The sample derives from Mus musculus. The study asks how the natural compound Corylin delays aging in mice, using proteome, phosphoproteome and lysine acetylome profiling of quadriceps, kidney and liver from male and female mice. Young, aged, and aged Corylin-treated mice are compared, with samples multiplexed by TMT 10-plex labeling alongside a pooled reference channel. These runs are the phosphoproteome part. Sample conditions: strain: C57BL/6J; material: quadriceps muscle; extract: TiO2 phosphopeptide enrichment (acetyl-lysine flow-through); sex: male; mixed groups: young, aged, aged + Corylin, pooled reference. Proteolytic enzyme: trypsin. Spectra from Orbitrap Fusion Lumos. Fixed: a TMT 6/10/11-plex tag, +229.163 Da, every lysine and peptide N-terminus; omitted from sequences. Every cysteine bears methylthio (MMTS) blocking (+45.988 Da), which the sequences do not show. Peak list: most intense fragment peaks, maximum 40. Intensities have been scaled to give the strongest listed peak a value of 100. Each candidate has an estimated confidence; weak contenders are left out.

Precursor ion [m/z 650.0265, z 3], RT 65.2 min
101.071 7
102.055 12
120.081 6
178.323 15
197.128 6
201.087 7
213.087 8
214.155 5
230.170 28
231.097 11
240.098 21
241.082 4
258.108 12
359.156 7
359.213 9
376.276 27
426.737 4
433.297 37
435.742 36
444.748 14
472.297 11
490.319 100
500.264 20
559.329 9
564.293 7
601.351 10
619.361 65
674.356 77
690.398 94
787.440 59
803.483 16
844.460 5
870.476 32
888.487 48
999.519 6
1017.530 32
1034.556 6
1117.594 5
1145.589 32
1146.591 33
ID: EISDLTEQIAEGGK (confidence 99%)
Monoisotopic mass: 1947.0566 Da
Precursor error: +0.5 ppm
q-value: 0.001
Neutral mass: 1947.058 Da
Specificity: one end was not made by the enzyme
Residues whose order the peaks leave open: none
Labelled peaks:
101.071: imm(Q)
102.055: imm(E)
201.087: int(AE)
213.087: int(TE-H2O)
230.170: tag ion
231.097: int(TE)
240.098: int(EQ-H2O)
258.108: int(EQ)
359.156: int(TEQ)
359.213: b1
376.276: y1
433.297: y2
472.297: b2
490.319: y3
559.329: b3
601.351: y4-H2O
619.361: y4
674.356: b4
690.398: y5
787.440: b5
803.483: y6
870.476: b6-H2O
888.487: b6
999.519: b7-H2O
1017.530: b7
1117.594: a8
1145.589: b8
1146.591: b8 iso1